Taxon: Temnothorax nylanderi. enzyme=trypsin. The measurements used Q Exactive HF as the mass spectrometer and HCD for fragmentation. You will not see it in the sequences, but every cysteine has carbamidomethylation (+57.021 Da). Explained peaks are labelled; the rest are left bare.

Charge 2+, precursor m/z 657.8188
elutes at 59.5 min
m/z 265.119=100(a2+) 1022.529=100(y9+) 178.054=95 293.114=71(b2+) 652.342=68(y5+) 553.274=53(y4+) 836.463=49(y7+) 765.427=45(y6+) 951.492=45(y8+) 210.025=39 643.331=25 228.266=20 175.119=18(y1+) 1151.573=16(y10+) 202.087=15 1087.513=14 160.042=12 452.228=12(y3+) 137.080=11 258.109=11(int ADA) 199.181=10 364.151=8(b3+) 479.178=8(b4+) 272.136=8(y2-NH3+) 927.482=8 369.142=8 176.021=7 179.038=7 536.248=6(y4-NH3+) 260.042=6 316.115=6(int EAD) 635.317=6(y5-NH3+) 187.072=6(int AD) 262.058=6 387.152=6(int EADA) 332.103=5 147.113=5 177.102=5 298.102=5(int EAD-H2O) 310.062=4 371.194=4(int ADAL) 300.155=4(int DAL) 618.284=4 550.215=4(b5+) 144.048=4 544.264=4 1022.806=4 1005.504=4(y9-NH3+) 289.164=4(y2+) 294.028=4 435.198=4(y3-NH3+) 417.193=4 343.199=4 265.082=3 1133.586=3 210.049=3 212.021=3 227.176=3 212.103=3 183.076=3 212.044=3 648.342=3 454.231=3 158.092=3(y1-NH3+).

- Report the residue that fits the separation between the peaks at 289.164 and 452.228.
  Spacing 163.064 -> tyrosine (Y), residue mass 163.063.

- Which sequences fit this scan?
  YEADALVTYNR
P(correct): 0.99

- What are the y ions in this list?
  y1, y2, y3, y4, y5, y6, y7, y8, y9 and y10.

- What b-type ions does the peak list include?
  b2, b3, b4 and b5.